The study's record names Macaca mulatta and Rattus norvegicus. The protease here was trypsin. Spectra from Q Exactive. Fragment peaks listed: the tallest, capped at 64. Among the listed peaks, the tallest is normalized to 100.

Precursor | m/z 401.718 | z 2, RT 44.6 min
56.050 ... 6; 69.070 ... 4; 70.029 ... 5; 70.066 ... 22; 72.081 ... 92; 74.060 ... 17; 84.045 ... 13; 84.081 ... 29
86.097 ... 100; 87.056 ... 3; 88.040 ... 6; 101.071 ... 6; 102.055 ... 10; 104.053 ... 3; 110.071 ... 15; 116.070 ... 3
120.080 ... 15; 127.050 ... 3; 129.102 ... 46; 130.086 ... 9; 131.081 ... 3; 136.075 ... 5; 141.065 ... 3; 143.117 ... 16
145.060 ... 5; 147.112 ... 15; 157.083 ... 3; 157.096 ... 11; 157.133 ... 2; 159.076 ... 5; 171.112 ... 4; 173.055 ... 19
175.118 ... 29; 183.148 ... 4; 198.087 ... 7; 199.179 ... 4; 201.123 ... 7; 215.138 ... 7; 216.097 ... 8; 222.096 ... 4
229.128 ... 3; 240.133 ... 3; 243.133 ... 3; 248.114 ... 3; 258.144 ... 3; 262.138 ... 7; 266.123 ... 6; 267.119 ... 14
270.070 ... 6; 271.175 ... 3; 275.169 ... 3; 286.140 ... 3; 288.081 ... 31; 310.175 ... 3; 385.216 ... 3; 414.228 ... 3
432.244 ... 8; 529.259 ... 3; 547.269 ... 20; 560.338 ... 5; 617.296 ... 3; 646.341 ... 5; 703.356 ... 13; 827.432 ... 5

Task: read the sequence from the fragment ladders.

The precursor's neutral mass is 801.421 Da, given m/z 401.718 and charge 2+.

Starting from water plus a proton (19.018), the y series reads from the C-terminus:
y1 147.112: +128.094 = K
y2 262.138: +115.026 = D
y4 432.244: +170.106 = a gap consistent with A + V, or G + L/I
y5 547.269: +115.025 = a mass that would fit D
y6 646.341: +99.072 = V
y7 703.356: +57.015 = G
Intact peptide (MH+) less the final y ion: 99.07 = V

Partial sequence: VGV<115.025><170.106>DK.

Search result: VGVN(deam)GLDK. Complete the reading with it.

The gap of 115.025 is N(deam), calculated 115.027.
The gap of 170.106 is GL, calculated 170.106.
The whole peptide comes to 801.423 Da, against 801.421 measured.

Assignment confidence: 0.99
Fragment ions: 86.097 [immonium L/I], 72.081 [immonium V], 129.102 [a2], 84.081 [immonium K-NH3], 547.269 [y5], 173.055 [int(N(deam)G)], 143.117 [int(GL-CO)], 147.112 [y1], 703.356 [y7], 157.096 [b2], 130.086 [y1-NH3], 432.244 [y4], 262.138 [y2], 88.040 [immonium D], 646.341 [y6], 145.060 [int(N(deam)G-CO)], 171.112 [int(GL)], 286.140 [int(N(deam)GL)], 529.259 [y5-H2O], 414.228 [y4-H2O]